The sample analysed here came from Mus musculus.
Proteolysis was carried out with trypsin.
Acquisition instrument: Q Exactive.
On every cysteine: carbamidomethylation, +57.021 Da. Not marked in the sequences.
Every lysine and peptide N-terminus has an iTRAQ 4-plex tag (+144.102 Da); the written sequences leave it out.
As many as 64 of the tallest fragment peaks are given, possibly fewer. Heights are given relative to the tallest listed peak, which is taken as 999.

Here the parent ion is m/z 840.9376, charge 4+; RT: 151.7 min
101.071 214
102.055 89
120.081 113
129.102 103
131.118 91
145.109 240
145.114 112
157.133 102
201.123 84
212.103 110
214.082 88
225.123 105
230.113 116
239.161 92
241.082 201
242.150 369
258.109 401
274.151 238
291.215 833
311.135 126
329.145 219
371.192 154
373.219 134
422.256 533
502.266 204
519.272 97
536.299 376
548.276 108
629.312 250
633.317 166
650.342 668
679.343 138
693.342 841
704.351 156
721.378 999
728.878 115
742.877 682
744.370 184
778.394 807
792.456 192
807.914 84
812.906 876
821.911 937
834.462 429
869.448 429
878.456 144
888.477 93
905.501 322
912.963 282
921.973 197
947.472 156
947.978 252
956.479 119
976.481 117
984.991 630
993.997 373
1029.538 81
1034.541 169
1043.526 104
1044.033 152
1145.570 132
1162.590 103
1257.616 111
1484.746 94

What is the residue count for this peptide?
The peptide has 28 residues.

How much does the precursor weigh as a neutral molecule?
Mass (neutral) 3359.721 Da, computed as (m/z − 1.00728) × 4.

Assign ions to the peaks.
101.07 imm. Q | 102.06 imm. E | 145.11 tag ion | 201.12 int(SL) | 230.11 int(EQ-CO) | 242.15 int(IQ) | 258.11 int(EQ) | 274.15 b1 | 291.22 y1 | 311.14 int(QEA-H2O) | 329.15 int(QEA) | 371.19 int(IQE) | 373.22 b2 | 422.26 y2 | 502.27 b3 | 519.27 y3-NH3 | 536.30 y3 | 629.31 b9^2 | 633.32 y4-NH3 | 650.34 y4 | 693.34 b10^2 | 704.35 y5-NH3 | 721.38 y5 | 742.88 b11^2 | 744.37 b5 | 778.39 b12^2 | 812.91 b13-H2O^2 | 821.91 b13^2 | 834.46 y6 | 869.45 b14-H2O^2 | 878.46 b14^2 | 888.48 y7-NH3 | 905.50 y7 | 912.96 b15-H2O^2 | 921.97 b15^2 | 956.48 b16-H2O^2 | 984.99 b17-H2O^2 | 994.00 b17^2 | 1034.54 y8 | 1043.53 b18^2 | 1044.03 b18^2 iso1 | 1145.57 y9-NH3 | 1162.59 y9 | 1257.62 b9 | 1484.75 b11

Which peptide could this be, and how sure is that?
1) EVEQNLERDQVASLSSGVIQEALANNMK (prob. 99%)